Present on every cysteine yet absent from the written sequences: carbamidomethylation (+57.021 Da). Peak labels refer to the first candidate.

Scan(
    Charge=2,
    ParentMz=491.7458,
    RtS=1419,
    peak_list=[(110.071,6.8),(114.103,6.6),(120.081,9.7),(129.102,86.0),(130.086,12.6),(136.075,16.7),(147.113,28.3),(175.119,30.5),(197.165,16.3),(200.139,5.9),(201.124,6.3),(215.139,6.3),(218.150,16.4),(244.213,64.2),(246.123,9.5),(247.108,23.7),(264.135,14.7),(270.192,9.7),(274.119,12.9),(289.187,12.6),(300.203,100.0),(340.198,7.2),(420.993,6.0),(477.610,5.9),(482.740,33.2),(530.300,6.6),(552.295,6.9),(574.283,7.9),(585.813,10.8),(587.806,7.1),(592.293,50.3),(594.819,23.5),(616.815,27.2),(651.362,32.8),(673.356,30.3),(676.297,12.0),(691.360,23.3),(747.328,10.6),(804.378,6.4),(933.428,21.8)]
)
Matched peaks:
| m/z | ion |
|---|---|
| 147.11 | y1 |
| 218.15 | y2 |
| 289.19 | y3 |
| 246.12 | y5^2 |
| 592.29 | y6 |
| 691.36 | y7 |
| 129.10 | y1-H2O |
| 130.09 | y1-NH3 |
| 200.14 | y2-H2O |
| 201.12 | y2-NH3 |
| 574.28 | y6-H2O |
| 673.36 | y7-H2O |
| 274.12 | b2-H2O |
| 676.30 | b6-H2O |
| 747.33 | b7-H2O |
| 264.14 | a2 |
| 482.74 | parent-H2O^2 |
| 136.08 | immonium Y |
Top hit: QYVTSDAAK, 0.99
Modifications: none
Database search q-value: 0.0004
Residues whose order the peaks leave open: Q1-Y2, S5-D6

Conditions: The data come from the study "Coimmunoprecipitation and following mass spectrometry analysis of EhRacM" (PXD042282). The sample comes from Entamoeba histolytica HM-1:IMSS. The study asks which proteins bind the Rho small GTPase EhRacM, a negative regulator of macropinocytosis in Entamoeba histolytica. HA-tagged EhRacM and an empty HA vector (mock) were expressed in trophozoites, crosslinked, and immunoprecipitated with anti-HA. Three independent co-IP pairs were analysed by shotgun proteomics. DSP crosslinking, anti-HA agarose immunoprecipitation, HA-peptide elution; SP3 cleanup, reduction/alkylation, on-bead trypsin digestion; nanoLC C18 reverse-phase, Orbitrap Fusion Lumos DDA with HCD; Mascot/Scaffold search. Sample details: strain: HM-1:IMSS; material: trophozoites; genotype: HA-EhRacM overexpression; treatment: DSP crosslinking; medium: BIS medium; extract: anti-HA co-immunoprecipitation eluate. Digest: trypsin. Measured on Orbitrap Fusion Lumos.